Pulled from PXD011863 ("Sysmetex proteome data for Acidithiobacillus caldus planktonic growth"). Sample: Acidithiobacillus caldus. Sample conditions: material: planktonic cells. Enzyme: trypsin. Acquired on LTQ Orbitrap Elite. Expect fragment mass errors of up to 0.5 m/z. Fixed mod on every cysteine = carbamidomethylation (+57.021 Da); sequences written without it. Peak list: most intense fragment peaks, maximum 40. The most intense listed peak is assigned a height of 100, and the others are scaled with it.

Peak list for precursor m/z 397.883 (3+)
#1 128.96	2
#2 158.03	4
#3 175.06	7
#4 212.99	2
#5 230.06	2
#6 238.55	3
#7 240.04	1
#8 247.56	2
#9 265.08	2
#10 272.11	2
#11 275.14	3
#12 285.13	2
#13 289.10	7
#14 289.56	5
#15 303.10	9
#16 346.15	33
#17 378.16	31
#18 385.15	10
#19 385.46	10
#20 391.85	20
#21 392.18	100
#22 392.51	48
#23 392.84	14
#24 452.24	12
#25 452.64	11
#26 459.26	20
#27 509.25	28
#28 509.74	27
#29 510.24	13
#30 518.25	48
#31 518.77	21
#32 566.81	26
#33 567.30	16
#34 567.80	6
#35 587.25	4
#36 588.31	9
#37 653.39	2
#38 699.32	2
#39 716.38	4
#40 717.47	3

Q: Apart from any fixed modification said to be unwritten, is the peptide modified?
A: No reportable modification.

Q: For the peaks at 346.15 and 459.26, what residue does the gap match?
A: Between the peaks lies a gap of 113.11, matching leucine or isoleucine (L/I), for which the residue mass is 113.08.

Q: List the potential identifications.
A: RYREQLGNR, secure, 99%

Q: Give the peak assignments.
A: precursor-H2O+++ = 392.18, y8++ = 518.25, y3 = 346.15, b8++ or y8-H2O++ = 509.25, y4 = 459.26, b7++ = 452.24, b4-NH3 = 588.31, b4++ or b2-NH3 = 303.10, y2 = 289.10, y1 = 175.06, y6 = 716.38, y1-NH3 = 158.03, b3++ = 238.55, y6-NH3 = 699.32, y2-NH3 = 272.11

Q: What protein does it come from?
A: Thiosulfohydrolase SoxB (BAE27_09475, A0A1E7YLY7), residues 123 to 131; the same sequence is also encoded elsewhere (other genes: 2).

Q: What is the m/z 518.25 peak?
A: The ion y8++ gives the peak at m/z 518.25; it corresponds to the last 8 residues (YREQLGNR), charge 2+.

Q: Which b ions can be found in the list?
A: b3 and b7.